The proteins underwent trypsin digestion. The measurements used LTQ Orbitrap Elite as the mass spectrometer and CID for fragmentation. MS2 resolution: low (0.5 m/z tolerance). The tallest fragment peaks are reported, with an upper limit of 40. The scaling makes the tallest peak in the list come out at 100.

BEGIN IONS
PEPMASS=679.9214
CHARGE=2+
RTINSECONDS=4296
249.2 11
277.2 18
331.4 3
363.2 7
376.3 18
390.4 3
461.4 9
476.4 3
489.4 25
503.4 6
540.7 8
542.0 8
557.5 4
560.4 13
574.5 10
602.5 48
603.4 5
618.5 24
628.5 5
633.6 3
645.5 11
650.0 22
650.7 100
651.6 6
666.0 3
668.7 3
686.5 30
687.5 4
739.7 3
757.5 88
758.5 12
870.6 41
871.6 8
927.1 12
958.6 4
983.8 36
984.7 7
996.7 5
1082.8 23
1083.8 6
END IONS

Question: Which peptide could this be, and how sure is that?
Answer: YLVLLAPIISEK (0.99)

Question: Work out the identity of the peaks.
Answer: y3 (363.2), y4 (476.4), y6 (686.5), y7 (757.5), y8 (870.6), y9 (983.8), y10 (1082.8), y10++ (542.0), b2 (277.2), b3 (376.3), b4 (489.4), b5 (602.5), b9 (996.7), b10 (1083.8), y7-H2O (739.7), a2 (249.2), a4 (461.4), a5 (574.5), a6 (645.5), b5 isotope (603.4), y6 isotope (687.5), y7 isotope (758.5), y8 isotope (871.6), y9 isotope (984.7)